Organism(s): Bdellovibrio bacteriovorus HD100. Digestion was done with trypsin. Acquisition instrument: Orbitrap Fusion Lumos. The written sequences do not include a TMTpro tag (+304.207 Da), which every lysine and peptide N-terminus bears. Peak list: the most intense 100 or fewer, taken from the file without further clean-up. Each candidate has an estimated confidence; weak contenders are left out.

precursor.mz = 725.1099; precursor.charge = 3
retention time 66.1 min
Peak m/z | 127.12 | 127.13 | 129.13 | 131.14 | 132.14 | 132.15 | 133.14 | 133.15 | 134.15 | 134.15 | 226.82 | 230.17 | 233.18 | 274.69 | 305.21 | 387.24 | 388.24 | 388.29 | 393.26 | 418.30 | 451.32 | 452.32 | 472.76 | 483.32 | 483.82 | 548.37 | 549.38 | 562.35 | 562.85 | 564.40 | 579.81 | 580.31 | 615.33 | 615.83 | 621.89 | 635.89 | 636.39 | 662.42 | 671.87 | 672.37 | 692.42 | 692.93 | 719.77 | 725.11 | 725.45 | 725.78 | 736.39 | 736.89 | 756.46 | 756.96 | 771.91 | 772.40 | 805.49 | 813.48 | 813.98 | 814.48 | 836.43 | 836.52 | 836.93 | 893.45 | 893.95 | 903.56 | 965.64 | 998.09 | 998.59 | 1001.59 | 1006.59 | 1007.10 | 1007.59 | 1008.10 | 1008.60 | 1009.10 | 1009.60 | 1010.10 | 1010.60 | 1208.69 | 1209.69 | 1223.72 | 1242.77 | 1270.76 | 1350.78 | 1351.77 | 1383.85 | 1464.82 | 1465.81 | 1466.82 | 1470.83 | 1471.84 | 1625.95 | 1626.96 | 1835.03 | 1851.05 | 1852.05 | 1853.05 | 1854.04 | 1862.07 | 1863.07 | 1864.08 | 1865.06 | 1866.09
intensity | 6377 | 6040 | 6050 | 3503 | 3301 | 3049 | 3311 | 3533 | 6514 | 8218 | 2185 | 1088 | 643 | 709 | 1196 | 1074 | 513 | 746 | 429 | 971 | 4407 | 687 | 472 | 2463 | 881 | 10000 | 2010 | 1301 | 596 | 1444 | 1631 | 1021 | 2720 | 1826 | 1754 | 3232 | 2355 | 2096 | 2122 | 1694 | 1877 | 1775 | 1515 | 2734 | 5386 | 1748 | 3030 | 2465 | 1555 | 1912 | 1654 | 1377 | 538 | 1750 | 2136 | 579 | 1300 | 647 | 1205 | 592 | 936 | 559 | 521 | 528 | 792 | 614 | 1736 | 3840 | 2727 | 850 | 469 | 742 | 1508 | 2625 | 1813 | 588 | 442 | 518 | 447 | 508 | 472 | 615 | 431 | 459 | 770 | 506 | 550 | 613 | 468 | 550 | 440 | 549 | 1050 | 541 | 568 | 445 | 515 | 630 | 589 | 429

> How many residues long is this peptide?
A total of 11 residues.

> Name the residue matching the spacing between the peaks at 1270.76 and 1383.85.
gap=113.09; residue=leucine or isoleucine (L/I); residue mass=113.08

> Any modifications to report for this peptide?
No.

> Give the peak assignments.
451.32 y1+
548.37 y2+
274.69 y2++
662.42 y3+
903.56 y5+
1208.69 y8+
418.30 b1+
483.32 b3++
562.35 b5++
1270.76 b6+
635.89 b6++
1383.85 b7+
692.42 b7++
756.46 b8++
1625.95 b9+
813.48 b9++
1242.77 a6+
725.11 precursor+++
305.21 tag ion
127.12 tag reporter
127.13 tag reporter
129.13 tag reporter
131.14 tag reporter
132.14 tag reporter
132.15 tag reporter
133.14 tag reporter
133.15 tag reporter
134.15 tag reporter
134.15 tag reporter
452.32 y1+ M+1
483.82 b3++ M+1
549.38 y2+ M+1
562.85 b5++ M+1
636.39 b6++ M+1
692.93 b7++ M+1
725.45 precursor+++ M+1
725.78 precursor+++ M+2
756.96 b8++ M+1
813.98 b9++ M+1
814.48 b9++ M+2
1209.69 y8+ M+1
1626.96 b9+ M+1

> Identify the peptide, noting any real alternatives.
LKDTGFLQNPK
Probability: 0.99